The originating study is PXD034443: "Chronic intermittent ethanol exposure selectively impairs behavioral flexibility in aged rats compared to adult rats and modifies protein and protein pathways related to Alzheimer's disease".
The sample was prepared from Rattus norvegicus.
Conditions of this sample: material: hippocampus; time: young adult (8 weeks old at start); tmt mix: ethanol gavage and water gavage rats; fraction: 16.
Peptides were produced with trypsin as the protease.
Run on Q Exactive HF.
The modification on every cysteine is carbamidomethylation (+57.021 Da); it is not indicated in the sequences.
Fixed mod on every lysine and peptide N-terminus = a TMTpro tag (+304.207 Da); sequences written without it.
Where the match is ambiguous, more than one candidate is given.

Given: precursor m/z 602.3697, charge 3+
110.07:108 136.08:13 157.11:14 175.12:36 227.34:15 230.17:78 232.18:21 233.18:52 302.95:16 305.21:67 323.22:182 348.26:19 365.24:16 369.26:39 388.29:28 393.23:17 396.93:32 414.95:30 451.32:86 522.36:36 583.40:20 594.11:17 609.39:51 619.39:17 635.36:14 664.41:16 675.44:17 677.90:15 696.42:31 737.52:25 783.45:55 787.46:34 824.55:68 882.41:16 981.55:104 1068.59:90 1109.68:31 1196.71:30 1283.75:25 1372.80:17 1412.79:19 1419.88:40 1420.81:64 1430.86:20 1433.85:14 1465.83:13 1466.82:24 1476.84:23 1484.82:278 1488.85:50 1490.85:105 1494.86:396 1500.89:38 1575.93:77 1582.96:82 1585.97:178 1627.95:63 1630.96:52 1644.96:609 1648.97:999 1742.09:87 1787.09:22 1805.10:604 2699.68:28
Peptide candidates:
1) KSPTSSSAK - fairly high, 90%
Precursor mass error: -0.2 ppm | Share of listed intensity explained: 25% | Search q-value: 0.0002
Fragment matches:
305.21  tag ion
369.26  b1(2+)
451.32  y1
522.36  y2
609.39  y3
677.90  b8(2+)
696.42  y4
737.52  b1
783.45  y5
824.55  b2
981.55  y7
1068.59  y8
1109.68  b5
1196.71  b6
1283.75  b7
1805.10  precursor